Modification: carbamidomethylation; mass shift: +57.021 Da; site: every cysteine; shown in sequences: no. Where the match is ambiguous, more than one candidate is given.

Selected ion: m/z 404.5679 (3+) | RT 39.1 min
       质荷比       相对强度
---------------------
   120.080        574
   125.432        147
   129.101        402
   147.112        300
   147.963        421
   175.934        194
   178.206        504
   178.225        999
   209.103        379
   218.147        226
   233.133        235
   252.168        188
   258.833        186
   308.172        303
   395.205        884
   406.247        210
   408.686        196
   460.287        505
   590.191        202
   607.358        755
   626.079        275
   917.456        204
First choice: AHVSPLFK[GG]AK - 99%
Mods: a diglycine remnant of ubiquitin on K8; Elemental formula: C56H90N16O14; Bonds covered: 7 of 9; Protein's organism: Homo sapiens; Measured neutral mass: 1210.682 Da
What each peak is:
120.08 → imm(F)
129.10 → y1-H2O+
147.11 → y1+
209.10 → b2+
218.15 → y2+
308.17 → b3+
395.21 → b4+
460.29 → y3+
607.36 → y4+

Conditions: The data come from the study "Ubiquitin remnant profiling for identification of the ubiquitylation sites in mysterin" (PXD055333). Sample origin: Homo sapiens. Sample details: strain: HEK293T; material: cells; extract: K-ε-GG ubiquitin remnant peptide enrichment. Proteins were proteolysed with trypsin. The mass spectrometer used was Orbitrap Fusion Lumos, with HCD as the fragmentation method.